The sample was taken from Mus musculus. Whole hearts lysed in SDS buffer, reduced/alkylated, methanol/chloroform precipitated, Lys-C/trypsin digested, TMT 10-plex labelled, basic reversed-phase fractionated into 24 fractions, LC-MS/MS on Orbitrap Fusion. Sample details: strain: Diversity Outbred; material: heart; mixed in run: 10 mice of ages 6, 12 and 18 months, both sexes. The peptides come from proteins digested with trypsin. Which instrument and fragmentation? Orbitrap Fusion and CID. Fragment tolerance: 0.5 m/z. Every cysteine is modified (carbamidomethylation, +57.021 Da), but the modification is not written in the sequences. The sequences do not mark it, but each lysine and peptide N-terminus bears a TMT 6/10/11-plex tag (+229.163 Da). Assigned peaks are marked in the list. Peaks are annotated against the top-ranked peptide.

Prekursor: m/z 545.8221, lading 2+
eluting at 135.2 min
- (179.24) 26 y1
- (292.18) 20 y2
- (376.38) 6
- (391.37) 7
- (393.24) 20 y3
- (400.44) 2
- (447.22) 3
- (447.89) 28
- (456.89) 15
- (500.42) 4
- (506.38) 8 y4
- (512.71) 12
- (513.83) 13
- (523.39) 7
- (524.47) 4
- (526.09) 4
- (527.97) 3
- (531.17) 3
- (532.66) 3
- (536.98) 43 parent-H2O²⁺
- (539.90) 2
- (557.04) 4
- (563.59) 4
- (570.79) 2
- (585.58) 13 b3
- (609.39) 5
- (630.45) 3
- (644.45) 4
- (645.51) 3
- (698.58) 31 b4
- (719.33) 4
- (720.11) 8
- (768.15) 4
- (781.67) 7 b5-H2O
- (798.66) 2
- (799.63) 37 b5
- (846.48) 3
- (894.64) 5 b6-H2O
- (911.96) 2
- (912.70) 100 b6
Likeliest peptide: ELILTLC
How sure: fairly confident, 95%
Mods: only the fixed ones; Formula: C46[13C]4H88N9[15N]O14S; Monoisotopic mass: 1089.6307 Da; Precursor mass error: -0.9 ppm; Share of listed intensity explained: 65%; Precursor neutral mass: 1089.630 Da